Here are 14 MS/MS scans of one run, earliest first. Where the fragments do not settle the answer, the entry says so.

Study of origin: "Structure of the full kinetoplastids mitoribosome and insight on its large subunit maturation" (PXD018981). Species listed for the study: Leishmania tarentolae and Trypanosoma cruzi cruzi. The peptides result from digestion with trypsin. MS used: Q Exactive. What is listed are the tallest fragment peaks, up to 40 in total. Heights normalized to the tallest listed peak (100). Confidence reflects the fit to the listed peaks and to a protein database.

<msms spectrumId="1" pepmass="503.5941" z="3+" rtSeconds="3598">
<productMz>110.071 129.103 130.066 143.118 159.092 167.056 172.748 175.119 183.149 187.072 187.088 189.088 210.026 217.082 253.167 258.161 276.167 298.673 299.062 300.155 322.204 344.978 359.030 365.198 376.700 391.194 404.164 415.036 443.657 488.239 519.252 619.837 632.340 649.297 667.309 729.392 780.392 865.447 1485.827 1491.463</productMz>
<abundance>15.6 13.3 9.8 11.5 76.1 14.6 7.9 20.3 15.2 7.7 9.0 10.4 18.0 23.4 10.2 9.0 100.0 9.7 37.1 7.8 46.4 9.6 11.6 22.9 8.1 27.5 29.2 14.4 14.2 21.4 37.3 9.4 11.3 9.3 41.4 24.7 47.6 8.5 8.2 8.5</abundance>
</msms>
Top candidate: VAEHTEIPLQN[+0.9840]TR - confident, 99%
Peak labels: 110.071 (Imm-H), 143.118 (a2), 175.119 (y1), 189.088 (int N[+0.9840]T-CO), 217.082 (int N[+0.9840]T), 258.161 (y2-H2O), 276.167 (y2), 300.155 (b3), 365.198 (y6++), 391.194 (y3), 519.252 (y4), 632.340 (y5), 649.297 (b6-H2O), 667.309 (b6), 729.392 (y6), 780.392 (b7)

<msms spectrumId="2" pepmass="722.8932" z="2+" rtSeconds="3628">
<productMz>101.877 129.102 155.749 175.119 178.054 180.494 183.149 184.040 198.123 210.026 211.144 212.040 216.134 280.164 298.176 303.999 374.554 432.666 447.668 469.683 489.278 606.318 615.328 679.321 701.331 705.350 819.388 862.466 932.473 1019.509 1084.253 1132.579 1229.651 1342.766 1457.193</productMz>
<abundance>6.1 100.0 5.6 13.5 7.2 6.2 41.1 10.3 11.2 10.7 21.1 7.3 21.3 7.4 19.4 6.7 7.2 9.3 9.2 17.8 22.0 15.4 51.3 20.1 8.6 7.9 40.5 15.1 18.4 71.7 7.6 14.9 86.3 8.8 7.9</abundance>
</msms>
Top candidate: SKPLSLNTN[+0.9840]SNLR - fairly confident, 95%
Peak labels: 175.119 (y1), 183.149 (int PL-CO), 198.123 (b2-H2O), 211.144 (int PL), 216.134 (b2), 280.164 (int PLS-H2O), 298.176 (int PLS), 489.278 (y4), 606.318 (y11-H2O++), 615.328 (y11++), 705.350 (y6), 819.388 (y7), 932.473 (y8), 1019.509 (y9), 1229.651 (y11)

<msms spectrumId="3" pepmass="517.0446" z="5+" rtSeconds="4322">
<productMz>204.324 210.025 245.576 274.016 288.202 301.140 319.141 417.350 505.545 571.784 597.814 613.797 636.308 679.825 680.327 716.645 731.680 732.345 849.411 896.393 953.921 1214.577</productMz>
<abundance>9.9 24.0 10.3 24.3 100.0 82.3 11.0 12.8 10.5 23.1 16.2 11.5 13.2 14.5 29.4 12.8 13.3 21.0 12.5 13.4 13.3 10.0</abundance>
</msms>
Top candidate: MKEN[+0.9840]ATRYPMSEHRPGEYDIR - fairly confident, 85%
Peak labels: 288.202 (y2), 571.784 (y9++), 636.308 (y10++), 679.825 (y11++), 731.680 (y18+++), 849.411 (y7)

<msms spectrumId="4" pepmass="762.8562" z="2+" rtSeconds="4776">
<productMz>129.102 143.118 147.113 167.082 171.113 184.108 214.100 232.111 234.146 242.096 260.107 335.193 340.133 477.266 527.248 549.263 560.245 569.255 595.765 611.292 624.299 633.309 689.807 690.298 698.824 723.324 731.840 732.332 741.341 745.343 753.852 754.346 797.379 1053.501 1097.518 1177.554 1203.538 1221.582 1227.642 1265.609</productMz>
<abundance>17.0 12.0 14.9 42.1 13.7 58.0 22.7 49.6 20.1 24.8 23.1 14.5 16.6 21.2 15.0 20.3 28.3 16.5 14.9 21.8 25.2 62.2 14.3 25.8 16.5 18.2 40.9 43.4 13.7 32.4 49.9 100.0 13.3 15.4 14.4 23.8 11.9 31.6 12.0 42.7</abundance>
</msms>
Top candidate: QMPAPDVATVAATSK, carrying a calcium ion in place of two protons (+37.947 Da) at an undetermined site - fairly confident, 90%
Peak labels: 129.102 (y1-H2O), 143.118 (int VA-CO), 147.113 (y1), 171.113 (int VA), 232.111 (a2), 234.146 (y2), 242.096 (b2-H2O), 260.107 (b2), 335.193 (y3), 340.133 (b3-NH3), 477.266 (y5), 549.263 (y11++), 624.299 (y13-H2O++), 633.309 (y13++), 698.824 (y14++), 753.852 (parent-H2O++), 754.346 (parent-NH3++), 1097.518 (y11), 1265.609 (y13)

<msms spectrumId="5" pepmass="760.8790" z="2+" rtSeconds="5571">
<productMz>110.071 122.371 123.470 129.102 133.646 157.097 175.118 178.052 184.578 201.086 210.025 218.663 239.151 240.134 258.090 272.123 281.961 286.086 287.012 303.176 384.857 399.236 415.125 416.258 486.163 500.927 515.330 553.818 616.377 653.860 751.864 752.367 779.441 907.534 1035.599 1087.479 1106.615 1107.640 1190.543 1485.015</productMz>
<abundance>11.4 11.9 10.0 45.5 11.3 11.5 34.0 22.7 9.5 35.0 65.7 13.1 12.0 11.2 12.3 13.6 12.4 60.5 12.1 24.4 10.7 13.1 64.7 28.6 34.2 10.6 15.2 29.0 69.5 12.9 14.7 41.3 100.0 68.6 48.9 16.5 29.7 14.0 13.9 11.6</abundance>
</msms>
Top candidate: C[+39.9949]AAEAQKYTVLQR - leaning, 75%
Peak labels: 175.118 (y1), 201.086 (int AE), 258.090 (a3), 272.123 (int AAE), 286.086 (b3), 303.176 (y2), 399.236 (y3-NH3), 415.125 (b4), 416.258 (y3), 486.163 (b5), 515.330 (y4), 553.818 (y9++), 616.377 (y5), 653.860 (y11++), 751.864 (parent-H2O++), 752.367 (parent-NH3++), 779.441 (y6), 907.534 (y7), 1035.599 (y8), 1087.479 (b10-H2O), 1106.615 (y9)

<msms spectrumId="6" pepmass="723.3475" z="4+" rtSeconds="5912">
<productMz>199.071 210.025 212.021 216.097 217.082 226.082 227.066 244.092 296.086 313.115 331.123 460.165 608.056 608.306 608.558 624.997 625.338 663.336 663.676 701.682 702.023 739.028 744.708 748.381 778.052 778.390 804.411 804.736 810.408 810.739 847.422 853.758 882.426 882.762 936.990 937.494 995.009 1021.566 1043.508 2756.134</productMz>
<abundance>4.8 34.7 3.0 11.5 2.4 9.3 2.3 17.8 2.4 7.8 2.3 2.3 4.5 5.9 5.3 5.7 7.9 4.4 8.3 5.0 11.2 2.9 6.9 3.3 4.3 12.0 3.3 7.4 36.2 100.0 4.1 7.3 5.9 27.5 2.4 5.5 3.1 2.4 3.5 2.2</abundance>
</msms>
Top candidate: NESEPTQDDTGSLSQERAALRDELAR selected as M+2 - fairly confident, 90%
Peak labels: 216.097 (a2), 226.082 (b2-H2O), 227.066 (b2-NH3), 244.092 (b2), 313.115 (b3-H2O), 331.123 (b3), 460.165 (b4), 624.997 (y17+++), 663.336 (y18+++), 663.676 (y18+++ isotope), 701.682 (y19+++), 778.052 (y21+++), 778.390 (y21+++ isotope), 810.408 (y22+++), 810.739 (y22+++ isotope), 882.426 (y24+++), 882.762 (y24+++ isotope), 936.990 (y17++), 937.494 (y17++ isotope), 1043.508 (y19-NH3++)

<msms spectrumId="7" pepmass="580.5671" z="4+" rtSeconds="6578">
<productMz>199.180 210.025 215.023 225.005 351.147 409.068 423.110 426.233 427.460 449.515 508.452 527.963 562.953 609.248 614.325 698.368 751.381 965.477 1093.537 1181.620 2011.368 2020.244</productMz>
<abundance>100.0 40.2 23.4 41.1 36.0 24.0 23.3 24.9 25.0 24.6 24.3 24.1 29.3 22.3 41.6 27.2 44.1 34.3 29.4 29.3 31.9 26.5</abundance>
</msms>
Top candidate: LIEERTGLLSIQDVHDNLPR selected as M+1 - doubtful, 30% or LIEERTGLISIQDVHDNLPR selected as M+1 - doubtful, 30%
These differ only by I and L, which have the same mass.
Peak labels (best match): 199.180 (a2), 614.325 (y5), 751.381 (y6), 965.477 (y8), 1093.537 (y9)

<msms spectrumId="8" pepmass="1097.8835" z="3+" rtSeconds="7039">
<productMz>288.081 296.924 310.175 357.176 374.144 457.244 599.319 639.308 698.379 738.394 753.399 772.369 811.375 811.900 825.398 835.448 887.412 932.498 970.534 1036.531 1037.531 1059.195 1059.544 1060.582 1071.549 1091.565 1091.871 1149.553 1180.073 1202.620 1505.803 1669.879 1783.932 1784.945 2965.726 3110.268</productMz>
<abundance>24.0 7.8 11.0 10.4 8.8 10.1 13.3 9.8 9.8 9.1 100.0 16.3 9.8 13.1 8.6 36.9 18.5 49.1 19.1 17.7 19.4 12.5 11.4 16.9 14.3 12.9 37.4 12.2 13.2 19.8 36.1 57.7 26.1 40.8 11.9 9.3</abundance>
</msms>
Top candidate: N[+0.9840]GDVGTDKVYVGAMNVPVEFHKPHVAAFYK selected as M+1 - fairly confident, 90%
Peak labels: 288.081 (b3), 310.175 (y2), 457.244 (y3), 599.319 (y5), 639.308 (b13++), 698.379 (y6), 738.394 (int PVEFHK), 811.375 (b16++), 835.448 (y7), 887.412 (b9), 932.498 (y8), 1060.582 (y9), 1071.549 (y19++), 1091.871 (parent-NH3+++), 1149.553 (b11), 1180.073 (b22++), 1202.620 (y21++), 1669.879 (y14)

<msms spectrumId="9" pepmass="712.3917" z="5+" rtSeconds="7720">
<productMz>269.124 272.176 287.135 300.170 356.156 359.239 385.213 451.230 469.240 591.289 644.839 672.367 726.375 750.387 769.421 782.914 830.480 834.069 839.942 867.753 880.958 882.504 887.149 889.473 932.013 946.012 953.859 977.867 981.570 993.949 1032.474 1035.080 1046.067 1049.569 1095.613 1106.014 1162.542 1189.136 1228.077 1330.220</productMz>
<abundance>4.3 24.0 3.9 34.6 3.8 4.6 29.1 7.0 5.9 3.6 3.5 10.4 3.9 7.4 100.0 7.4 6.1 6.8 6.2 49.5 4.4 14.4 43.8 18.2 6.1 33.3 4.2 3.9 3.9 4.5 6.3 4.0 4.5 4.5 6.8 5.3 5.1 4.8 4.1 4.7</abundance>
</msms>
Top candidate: IWLGGTASIPALGHDARPSTGKYINVIPPTDIAR - fairly confident, 90%
Peak labels: 272.176 (a2), 287.135 (int GGTA), 300.170 (b2), 359.239 (y3), 385.213 (y7++), 591.289 (int PALGHD), 672.367 (y6), 769.421 (y7), 882.504 (y8), 887.149 (y25+++), 953.859 (y27+++), 981.570 (y9), 1035.080 (y19++), 1049.569 (b11-H2O), 1095.613 (y10), 1330.220 (y25++)

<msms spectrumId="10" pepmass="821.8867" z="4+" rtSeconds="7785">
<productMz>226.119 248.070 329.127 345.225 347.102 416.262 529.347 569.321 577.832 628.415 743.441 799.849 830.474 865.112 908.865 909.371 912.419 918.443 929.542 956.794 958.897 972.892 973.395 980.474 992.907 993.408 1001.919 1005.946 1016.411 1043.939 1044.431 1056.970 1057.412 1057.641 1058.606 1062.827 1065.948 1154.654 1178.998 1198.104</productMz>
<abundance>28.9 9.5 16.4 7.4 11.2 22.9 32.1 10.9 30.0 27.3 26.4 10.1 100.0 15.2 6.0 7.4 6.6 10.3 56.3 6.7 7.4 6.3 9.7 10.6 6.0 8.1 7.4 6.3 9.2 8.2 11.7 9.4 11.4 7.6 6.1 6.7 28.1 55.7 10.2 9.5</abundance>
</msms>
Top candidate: VSC[+57.0215]ADC[+57.0215]PTPYAKDLEVASQPQVSDVLAVAR plus a calcium ion in place of two protons (+37.947 Da), site not determined - tentative, 40%
Peak labels: 226.119 (int QP), 248.070 (int SC[+57.0215]), 329.127 (b3-H2O), 345.225 (y3), 347.102 (int C[+57.0215]AD), 416.262 (y4), 529.347 (y5), 569.321 (y11-NH3++), 577.832 (y11++), 628.415 (y6), 743.441 (y7), 830.474 (y8), 929.542 (y9), 992.907 (b18-H2O++), 993.408 (b18-NH3++), 1001.919 (b18++), 1065.948 (b19++), 1154.654 (y11)

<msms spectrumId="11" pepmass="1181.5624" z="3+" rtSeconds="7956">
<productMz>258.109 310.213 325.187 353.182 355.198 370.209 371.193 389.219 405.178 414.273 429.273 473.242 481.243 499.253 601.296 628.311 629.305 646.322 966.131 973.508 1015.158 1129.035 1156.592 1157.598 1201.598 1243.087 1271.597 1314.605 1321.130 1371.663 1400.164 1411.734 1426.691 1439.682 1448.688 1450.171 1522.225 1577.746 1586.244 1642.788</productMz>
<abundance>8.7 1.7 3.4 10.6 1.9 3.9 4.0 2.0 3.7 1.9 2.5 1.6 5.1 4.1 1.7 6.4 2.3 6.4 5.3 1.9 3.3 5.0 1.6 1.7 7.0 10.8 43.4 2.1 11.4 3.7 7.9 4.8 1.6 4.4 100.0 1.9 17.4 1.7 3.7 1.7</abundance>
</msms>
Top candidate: EQLQFPGTVGPMPEIMSATGRPAESYTEAYGAR selected as M+1 - fairly confident, 90%
Peak labels: 258.109 (b2), 353.182 (b3-H2O), 355.198 (int PGTV), 370.209 (int QLQ), 371.193 (b3), 389.219 (int LQF), 481.243 (b4-H2O), 499.253 (b4), 628.311 (b5-H2O), 646.322 (b5), 1129.035 (y21++), 1243.087 (y23++), 1271.597 (y24++), 1314.605 (y12), 1321.130 (y25++), 1371.663 (y26++), 1400.164 (y27++), 1439.682 (y28-H2O++), 1448.688 (y28++), 1522.225 (y29++), 1577.746 (y30-NH3++), 1586.244 (y30++), 1642.788 (y31++)

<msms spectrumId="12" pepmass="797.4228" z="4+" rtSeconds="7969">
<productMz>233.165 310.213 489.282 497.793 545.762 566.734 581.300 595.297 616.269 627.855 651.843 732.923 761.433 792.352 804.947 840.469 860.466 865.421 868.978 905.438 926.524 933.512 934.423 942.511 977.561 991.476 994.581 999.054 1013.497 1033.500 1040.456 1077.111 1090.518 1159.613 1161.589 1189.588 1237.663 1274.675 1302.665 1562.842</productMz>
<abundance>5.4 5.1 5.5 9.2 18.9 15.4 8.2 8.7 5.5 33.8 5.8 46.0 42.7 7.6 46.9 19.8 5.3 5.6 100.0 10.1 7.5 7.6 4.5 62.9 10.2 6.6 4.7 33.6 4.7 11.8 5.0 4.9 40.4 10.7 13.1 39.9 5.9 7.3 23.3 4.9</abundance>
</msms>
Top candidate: VYDREELQGVLFGASGPLPYPPLQRIDR selected as M+1 - fairly confident, 90%
Peak labels: 489.282 (y8-NH3++), 497.793 (y8++), 545.762 (b9++), 595.297 (b10++), 627.855 (y10++), 651.843 (b11++), 732.923 (y12++), 761.433 (y13++), 792.352 (b6), 804.947 (y14++), 840.469 (y15++), 860.466 (y16-NH3++), 868.978 (y16++), 905.438 (b7), 933.512 (y17-H2O++), 942.511 (y17++), 977.561 (y8-NH3), 994.581 (y8), 999.054 (y18++), 1033.500 (b8), 1090.518 (b9), 1161.589 (a10), 1189.588 (b10), 1237.663 (y10-NH3), 1274.675 (a11), 1302.665 (b11)

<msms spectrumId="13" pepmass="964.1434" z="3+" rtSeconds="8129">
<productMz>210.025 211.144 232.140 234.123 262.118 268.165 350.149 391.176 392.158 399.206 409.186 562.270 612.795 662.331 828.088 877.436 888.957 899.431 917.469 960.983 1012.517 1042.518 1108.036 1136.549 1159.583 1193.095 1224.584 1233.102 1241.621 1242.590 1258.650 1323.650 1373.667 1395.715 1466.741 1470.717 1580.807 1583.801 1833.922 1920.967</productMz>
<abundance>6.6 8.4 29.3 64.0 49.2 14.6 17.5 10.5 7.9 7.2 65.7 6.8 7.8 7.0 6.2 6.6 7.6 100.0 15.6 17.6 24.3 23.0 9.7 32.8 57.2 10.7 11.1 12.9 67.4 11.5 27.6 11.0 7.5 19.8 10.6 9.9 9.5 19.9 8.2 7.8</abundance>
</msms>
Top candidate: NFFPLGMYSGPVNAHVFLPNNNLDGR - confident, 99%
Peak labels: 211.144 (int PL), 232.140 (y2), 234.123 (a2), 262.118 (b2), 268.165 (int PLG), 391.176 (b3-H2O), 392.158 (b3-NH3), 399.206 (int PLGM), 409.186 (b3), 562.270 (int PLGMY), 888.957 (y16++), 899.431 (y8), 917.469 (y17++), 960.983 (y18++), 1012.517 (y9), 1042.518 (y19++), 1108.036 (y20++), 1136.549 (y21++), 1159.583 (y10), 1193.095 (y22++), 1233.102 (y23-NH3++), 1241.621 (y23++), 1258.650 (y11), 1395.715 (y12), 1466.741 (y13), 1580.807 (y14), 1833.922 (y17), 1920.967 (y18)

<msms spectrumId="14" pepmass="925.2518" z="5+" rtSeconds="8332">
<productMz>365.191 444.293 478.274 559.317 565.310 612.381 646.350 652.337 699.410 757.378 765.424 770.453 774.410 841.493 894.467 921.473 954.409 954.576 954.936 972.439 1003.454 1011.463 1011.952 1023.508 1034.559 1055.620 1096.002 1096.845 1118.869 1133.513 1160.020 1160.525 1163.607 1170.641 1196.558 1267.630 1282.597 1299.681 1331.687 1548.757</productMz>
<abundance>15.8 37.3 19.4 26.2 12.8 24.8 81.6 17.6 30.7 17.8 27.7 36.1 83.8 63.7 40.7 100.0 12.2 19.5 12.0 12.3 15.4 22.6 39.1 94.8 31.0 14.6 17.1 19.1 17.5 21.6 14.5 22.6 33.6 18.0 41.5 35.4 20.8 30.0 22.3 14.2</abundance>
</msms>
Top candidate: HNLISSLEEPFPC[+57.0215]PAEADKSLYHDYLFNPAEIFQSDGLVR selected as M+3 - leaning, 80% or HNLISSLEEPFPC[+57.0215]PAEADKSLYHDYLFN[+0.9840]PAEIFQSDGLVR selected as M+2 - doubtful, 10%
Either deamidation, or the instrument picked a heavier isotope.
Peak labels (best match): 365.191 (b3), 444.293 (y4), 478.274 (b4), 559.317 (y5), 565.310 (b5), 646.350 (y6), 652.337 (b6), 757.378 (y7-NH3), 765.424 (b7), 774.410 (y7), 894.467 (b8), 921.473 (y8), 1023.508 (b9), 1034.559 (y9), 1096.845 (b28+++), 1163.607 (y10), 1267.630 (b11), 1282.597 (b33+++), 1331.687 (y12)